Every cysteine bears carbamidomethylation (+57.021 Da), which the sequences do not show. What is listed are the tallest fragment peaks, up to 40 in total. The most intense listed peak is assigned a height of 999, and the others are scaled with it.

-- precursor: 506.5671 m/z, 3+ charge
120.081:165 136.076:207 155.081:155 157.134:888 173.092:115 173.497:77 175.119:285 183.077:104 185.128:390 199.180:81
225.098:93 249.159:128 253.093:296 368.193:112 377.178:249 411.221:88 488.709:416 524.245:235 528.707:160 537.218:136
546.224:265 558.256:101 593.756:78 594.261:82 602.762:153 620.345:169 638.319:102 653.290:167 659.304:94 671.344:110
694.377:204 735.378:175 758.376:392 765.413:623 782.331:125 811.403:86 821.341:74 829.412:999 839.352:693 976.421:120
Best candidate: EALIDHGEEFSDR
Confidence in the match: almost certain
Alternatives: nothing close
Elemental formula: C64H96N18O25
Theoretical neutral mass: 1516.6794 Da
Mass error: +0.0 ppm
Matched intensity: 39%
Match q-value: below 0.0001
From protein: Cytochrome P450 2C39 (Cyp2c39, P56656)
Taxon: Mus musculus
Measured neutral mass: 1516.679 Da
Assignments:
  120.081 immonium F
  173.092 a2
  175.119 y1
  183.077 b2-H2O
  377.178 y3
  488.709 y8++
  524.245 y4
  537.218 y9-H2O++
  546.224 y9++
  593.756 y10-H2O++
  594.261 y10-H2O++ isotope
  602.762 y10++
  653.290 y5
  659.304 y11++
  782.331 y6
  821.341 y7-H2O
  839.352 y7
  976.421 y8

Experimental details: The sample was taken from Mus musculus. Sample details: strain: CD-1 IGS. Proteolysis: trypsin. Instrument for these spectra: Orbitrap Fusion.